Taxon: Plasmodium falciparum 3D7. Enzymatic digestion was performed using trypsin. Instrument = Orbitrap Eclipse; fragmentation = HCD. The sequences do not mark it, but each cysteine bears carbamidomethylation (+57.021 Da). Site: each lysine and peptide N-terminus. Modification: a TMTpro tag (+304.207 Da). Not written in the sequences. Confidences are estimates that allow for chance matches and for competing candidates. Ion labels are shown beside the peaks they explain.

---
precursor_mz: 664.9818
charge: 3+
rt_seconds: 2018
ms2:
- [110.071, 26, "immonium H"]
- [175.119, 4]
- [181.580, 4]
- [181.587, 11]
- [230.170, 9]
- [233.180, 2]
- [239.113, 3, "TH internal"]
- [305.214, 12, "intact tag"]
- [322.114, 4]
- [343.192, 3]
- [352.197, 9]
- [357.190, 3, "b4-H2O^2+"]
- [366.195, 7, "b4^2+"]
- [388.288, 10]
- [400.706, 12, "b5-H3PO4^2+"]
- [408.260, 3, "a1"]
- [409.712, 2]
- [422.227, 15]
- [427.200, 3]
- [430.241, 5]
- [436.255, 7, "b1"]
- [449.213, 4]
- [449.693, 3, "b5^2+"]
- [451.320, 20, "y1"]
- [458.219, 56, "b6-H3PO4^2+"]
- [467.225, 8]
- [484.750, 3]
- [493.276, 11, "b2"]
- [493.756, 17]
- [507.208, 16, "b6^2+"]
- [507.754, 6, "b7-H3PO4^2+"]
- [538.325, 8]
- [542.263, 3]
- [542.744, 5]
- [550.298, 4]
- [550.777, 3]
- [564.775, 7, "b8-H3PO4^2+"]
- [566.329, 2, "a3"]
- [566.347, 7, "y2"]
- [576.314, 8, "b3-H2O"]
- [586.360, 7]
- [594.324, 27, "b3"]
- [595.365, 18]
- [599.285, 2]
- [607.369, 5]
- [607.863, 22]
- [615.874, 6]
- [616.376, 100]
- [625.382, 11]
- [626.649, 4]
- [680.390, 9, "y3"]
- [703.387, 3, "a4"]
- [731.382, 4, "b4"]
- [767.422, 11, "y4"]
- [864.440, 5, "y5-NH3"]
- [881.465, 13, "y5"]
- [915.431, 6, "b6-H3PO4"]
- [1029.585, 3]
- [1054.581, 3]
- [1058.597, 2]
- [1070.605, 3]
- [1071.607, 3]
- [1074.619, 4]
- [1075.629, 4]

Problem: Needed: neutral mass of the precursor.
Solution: Mass (neutral) 1991.924 Da, computed as (m/z − 1.00728) × 3.

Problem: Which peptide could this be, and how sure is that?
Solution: MGTHS[+79.9663]DVNSNDK, probability 99%

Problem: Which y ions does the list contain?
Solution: y1, y2, y3, y4 and y5.

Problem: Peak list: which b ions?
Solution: b1, b2, b3, b4, b5 and b6.